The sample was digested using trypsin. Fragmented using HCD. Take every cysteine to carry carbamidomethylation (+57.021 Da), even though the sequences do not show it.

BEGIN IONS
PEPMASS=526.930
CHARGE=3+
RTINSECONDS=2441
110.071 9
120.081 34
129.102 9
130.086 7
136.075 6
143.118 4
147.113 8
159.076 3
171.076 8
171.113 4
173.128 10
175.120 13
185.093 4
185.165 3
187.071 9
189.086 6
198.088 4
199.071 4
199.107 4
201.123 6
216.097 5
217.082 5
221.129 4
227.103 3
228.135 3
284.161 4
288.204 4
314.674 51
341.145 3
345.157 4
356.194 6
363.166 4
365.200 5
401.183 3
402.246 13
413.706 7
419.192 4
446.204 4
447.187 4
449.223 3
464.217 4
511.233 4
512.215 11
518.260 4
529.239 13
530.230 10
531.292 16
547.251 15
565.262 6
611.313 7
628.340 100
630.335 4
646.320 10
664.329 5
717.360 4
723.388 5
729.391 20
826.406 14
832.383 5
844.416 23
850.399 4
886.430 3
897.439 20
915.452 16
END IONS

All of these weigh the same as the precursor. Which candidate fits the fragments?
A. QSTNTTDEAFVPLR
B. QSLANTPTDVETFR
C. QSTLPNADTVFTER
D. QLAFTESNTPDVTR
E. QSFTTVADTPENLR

It's E: QSFTTVADTPENLR. The counts of b and y ions that match are 3 for A, 2 for B, 2 for C, 1 for D and 16 for E.

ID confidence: 99%
Peak assignments: 175.120 (y1+ +R) | 288.204 (y2+ +L) | 402.246 (y3+ +N) | 531.292 (y4+ +E) | 628.340 (y5+ +P) | 314.674 (y5++) | 729.391 (y6+ +T) | 365.200 (y6++) | 844.416 (y7+ +D) | 915.452 (y8+ +A) | 216.097 (b2+ +QS) | 363.166 (b3+ +F) | 464.217 (b4+ +T) | 565.262 (b5+ +T) | 664.329 (b6+ +V) | 850.399 (b8+ +AD) | 611.313 (y5-NH3+) | 356.194 (y6-H2O++) | 826.406 (y7-H2O+) | 413.706 (y7-H2O++) | 897.439 (y8-H2O+) | 449.223 (y8-H2O++) | 198.088 (b2-H2O+) | 199.071 (b2-NH3+) | 345.157 (b3-H2O+) | 446.204 (b4-H2O+) | 447.187 (b4-NH3+) | 547.251 (b5-H2O+) | 646.320 (b6-H2O+) | 717.360 (b7-H2O+) | 832.383 (b8-H2O+) | 143.118 (internal VA-CO) | 159.076 (internal AD-CO) | 171.113 (internal VA) | 173.128 (internal TV-CO) | 187.071 (internal AD) | 189.086 (internal DT-CO) | 199.107 (internal TP) | 201.123 (internal TV) | 217.082 (internal DT) | 227.103 (internal PE) | 228.135 (internal NL) | 341.145 (internal PEN) | 120.081 (immonium F)